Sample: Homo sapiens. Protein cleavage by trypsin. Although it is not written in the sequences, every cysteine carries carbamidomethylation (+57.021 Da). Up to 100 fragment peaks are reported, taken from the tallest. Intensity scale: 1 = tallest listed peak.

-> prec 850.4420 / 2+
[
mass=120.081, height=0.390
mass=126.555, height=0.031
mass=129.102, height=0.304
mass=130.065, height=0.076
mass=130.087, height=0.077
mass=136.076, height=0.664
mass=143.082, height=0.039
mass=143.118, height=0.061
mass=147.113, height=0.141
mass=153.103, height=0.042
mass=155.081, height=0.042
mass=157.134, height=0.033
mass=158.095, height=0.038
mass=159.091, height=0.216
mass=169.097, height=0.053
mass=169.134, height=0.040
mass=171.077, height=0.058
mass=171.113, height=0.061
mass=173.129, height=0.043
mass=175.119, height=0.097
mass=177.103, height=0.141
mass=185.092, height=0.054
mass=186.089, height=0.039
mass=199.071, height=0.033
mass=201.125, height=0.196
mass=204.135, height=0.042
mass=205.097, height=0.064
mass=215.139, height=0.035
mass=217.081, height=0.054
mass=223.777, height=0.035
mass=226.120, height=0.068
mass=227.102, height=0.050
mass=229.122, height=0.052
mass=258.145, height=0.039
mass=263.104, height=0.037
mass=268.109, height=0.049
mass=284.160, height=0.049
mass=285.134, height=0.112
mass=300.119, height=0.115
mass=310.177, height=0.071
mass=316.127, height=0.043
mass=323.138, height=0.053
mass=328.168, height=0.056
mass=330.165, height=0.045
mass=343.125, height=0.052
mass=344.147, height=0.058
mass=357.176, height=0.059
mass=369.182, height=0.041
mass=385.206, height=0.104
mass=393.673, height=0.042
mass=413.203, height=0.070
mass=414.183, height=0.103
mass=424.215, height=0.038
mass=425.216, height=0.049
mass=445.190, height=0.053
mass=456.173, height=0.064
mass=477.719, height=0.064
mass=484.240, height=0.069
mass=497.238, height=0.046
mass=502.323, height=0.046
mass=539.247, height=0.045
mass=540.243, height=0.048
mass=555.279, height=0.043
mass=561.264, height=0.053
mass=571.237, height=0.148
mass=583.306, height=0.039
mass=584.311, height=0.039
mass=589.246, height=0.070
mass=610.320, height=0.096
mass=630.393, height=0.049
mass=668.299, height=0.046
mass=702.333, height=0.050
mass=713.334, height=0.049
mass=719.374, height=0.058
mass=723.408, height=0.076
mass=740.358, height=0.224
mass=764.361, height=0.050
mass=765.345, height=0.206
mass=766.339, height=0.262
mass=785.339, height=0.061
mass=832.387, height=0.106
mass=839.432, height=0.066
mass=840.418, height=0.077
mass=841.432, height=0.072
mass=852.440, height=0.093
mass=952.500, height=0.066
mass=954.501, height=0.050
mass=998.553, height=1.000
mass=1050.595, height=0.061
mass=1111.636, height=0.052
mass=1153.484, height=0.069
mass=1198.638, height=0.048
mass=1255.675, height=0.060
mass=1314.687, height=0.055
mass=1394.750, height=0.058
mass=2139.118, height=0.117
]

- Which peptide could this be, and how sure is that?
  DIDTGSIPGVDQLIEK
Confidence in the match: 99%

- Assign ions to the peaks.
  998.553: y9
129.102: y1-H2O
201.125: a2
571.237: b6-H2O
147.113: y1
610.320: internal PGVDQL
130.087: y1-NH3
841.432: precursor-H2O 2+
589.246: b6
1255.675: y12
357.176: internal DQL
344.147: b3
445.190: b4
229.122: b2
1111.636: y10
702.333: b7
630.393: y5
497.238: internal PGVDQ
502.323: y4
330.165: internal IDT
258.145: y2-H2O
Probable co-eluting peptide: FHEFHSPALEDADFDNKPMVLLVGQYSTGK, charge 4, m/z 848.91; its peaks: y2 204.135, b2 285.134, y5 555.279, y7 740.358, b6 785.339, y8 839.432